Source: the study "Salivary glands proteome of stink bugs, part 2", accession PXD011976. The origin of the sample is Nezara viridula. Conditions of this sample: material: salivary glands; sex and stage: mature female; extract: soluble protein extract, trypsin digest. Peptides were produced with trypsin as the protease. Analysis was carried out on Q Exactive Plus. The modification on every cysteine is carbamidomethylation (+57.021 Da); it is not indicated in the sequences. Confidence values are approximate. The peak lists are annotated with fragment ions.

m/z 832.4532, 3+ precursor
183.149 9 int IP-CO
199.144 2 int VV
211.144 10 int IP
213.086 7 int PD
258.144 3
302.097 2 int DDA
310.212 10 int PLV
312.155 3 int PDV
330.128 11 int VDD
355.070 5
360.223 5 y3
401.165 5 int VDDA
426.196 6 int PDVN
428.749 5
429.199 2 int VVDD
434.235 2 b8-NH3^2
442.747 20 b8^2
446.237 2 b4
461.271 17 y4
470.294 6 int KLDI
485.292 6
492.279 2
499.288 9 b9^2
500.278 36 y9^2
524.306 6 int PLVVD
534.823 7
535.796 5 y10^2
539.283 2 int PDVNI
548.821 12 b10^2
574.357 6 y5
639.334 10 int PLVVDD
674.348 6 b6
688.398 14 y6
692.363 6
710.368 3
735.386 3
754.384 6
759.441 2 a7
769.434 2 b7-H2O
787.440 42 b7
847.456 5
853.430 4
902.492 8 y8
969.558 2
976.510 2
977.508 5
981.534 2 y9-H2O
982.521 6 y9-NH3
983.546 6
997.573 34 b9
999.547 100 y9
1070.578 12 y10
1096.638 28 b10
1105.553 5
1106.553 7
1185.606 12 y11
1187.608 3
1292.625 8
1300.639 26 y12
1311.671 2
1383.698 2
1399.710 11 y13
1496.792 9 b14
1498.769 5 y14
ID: GPYKLDIPLVVDDAPDVNITNVK (prob. 99%)
Molecular formula: C113H183N27O36; Precursor mass error: +2.3 ppm; Intensity explained: 84%; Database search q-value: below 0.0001; Protein match: transketolase (NEZAVI_LOCUS4462, A0A9P0EC84); Location: 280-302; Taxon: Nezara viridula; Order not shown by the fragments: G1-K4, L5-D6, D16-V17, N21-K23